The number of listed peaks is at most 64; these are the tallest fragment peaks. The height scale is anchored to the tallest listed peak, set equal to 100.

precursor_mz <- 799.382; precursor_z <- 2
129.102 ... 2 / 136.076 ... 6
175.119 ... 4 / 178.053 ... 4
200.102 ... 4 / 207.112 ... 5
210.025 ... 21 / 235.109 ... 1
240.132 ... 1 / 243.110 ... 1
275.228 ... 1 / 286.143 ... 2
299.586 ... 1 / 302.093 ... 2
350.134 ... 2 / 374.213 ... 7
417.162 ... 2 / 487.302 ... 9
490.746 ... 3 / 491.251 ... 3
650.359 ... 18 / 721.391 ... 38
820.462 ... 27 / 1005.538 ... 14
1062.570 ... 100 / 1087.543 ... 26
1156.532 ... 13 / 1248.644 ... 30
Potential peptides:
* YADGEGGQVAYIAQR - confident, 99%
Theoretical neutral mass: 1596.7532 Da
Matched intensity: 76%
Bond coverage: 10 of 14
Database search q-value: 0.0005
Species: Chlamydomonas reinhardtii
Precursor neutral mass: 1596.749 Da
Peaks accounted for:
imm(Y) 136.076
y1 175.119
int. AQ 200.102
a2 207.112
b2 235.109
int. GGQ 243.110
b3 350.134
y3 374.213
y4 487.302
y5 650.359
y6 721.391
y7 820.462
y9 1005.538
y10 1062.570
y12 1248.644

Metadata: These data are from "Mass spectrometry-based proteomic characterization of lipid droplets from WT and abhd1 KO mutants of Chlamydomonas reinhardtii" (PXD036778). The sample was taken from Chlamydomonas reinhardtii. Lipid droplets isolated by sucrose gradient flotation from French-press lysed N-starved cells, detergent and salt washed, trypsin digested, nanoLC-MS/MS on Q Exactive HF, label-free. The sample: material: isolated lipid droplets; treatment: nitrogen starvation; genotype: abhd1-2 knockout. The peptides come from proteins digested with trypsin. Data acquired on Q Exactive HF.